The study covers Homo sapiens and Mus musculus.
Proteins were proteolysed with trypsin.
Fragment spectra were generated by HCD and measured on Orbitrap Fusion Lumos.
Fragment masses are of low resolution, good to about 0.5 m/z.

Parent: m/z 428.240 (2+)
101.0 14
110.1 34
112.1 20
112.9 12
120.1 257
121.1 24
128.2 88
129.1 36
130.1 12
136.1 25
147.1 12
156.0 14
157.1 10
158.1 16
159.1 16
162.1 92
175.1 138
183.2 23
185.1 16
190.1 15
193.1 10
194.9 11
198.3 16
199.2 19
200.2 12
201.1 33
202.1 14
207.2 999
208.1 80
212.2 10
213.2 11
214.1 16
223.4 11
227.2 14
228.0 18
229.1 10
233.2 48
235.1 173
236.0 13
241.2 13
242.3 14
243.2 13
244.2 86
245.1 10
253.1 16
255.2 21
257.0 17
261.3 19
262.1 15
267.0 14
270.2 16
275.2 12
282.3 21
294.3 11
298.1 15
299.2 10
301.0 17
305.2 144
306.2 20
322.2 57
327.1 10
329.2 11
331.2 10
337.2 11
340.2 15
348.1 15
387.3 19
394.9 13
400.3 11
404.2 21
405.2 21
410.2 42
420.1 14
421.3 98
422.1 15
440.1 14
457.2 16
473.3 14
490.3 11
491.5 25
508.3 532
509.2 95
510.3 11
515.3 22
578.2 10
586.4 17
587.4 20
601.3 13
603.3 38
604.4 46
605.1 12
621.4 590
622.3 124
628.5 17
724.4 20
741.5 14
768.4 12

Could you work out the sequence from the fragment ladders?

For precursor m/z 428.240 and charge 2+: neutral mass 854.465 Da.

y series read C-terminus first; origin at water plus a proton (19.018):
y1 175.1: +156.1 = R
y2 322.2: +147.1 = F
y3 421.3: +99.1 = V
y4 508.3: +87.0 = S
y5 621.4: +113.1 = L/I
Taking the last y ion from MH+ leaves 234.1 = a gap that fits A + Y, or F + S, or H + P, or M(+15.99) + S (order open)

These singly charged ions give only part of the sequence: (234.1 Da)LSVFR. I and L are not distinguished.

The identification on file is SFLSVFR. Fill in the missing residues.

SF accounts for the 234.1 gap (calc. 234.100).
Its calculated mass is 854.465 Da, and the precursor gives 854.465.

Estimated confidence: 99%
Peak assignments:
175.1 → y1 +R
322.2 → y2 +F
421.3 → y3 +V
508.3 → y4 +S
621.4 → y5 +L
235.1 → b2 +SF
305.2 → y2-NH3
404.2 → y3-NH3
603.3 → y5-H2O
604.4 → y5-NH3
207.2 → a2
120.1 → immonium F
422.1 → y3 iso1
509.2 → y4 iso1
622.3 → y5 iso1